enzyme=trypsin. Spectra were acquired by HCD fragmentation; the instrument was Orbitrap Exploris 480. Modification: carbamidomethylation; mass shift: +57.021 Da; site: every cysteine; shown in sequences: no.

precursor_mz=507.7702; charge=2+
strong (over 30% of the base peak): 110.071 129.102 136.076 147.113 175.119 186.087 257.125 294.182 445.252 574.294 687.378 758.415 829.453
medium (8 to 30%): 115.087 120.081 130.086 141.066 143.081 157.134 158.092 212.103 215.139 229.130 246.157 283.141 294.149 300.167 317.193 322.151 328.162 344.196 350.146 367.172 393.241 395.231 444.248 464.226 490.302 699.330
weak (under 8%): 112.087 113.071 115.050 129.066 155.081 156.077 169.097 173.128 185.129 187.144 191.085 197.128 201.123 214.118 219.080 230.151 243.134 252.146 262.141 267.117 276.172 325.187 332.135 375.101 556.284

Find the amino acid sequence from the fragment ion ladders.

The 2+ precursor at m/z 507.7702 corresponds to a neutral mass of 1013.526 Da.

Reading from the C-terminal end, the y series starts at water plus a proton (19.018):
y1 175.119: +156.101 = R
y2 246.157: +71.038 = A
y3 317.193: +71.036 = A
y4 445.252: +128.059 = Q
y5 574.294: +129.042 = E
y6 687.378: +113.084 = L/I
y7 758.415: +71.037 = A
y8 829.453: +71.038 = A
Step from the final y ion to the whole peptide (MH+): 185.08 = a gap that could be A + N, or G + Q

b ladder, starting at 1.007 for a proton, read from the N-terminus:
b? 115.050: +114.043 = perhaps N, or G + G
b? 186.087: +71.037 = A
b? 257.125: +71.038 = A
b? 328.162: +71.037 = A

These singly charged ions give only part of the sequence: [gap 114.043]AAALEQAAR. I and L are not distinguished.

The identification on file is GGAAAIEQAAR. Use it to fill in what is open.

The gap of 114.043 is GG, calculated 114.043.
The whole peptide comes to 1013.525 Da, against 1013.526 measured.

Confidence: 99%
Peak assignments: 112.087 = immonium R-NH3 | 115.050 = b2 | 115.087 = internal AA-CO | 129.066 = internal GA | 143.081 = internal AA | 157.134 = internal AI-CO | 158.092 = a3 | 175.119 = y1 | 185.129 = internal AI | 186.087 = b3 | 214.118 = internal AAA | 215.139 = internal IE-CO | 229.130 = y2-NH3 | 243.134 = internal IE | 246.157 = y2 | 257.125 = b4 | 300.167 = y3-NH3 | 317.193 = y3 | 328.162 = b5 | 344.196 = y6^2 | 445.252 = y4 | 556.284 = y5-H2O | 574.294 = y5 | 687.378 = y6 | 758.415 = y7 | 829.453 = y8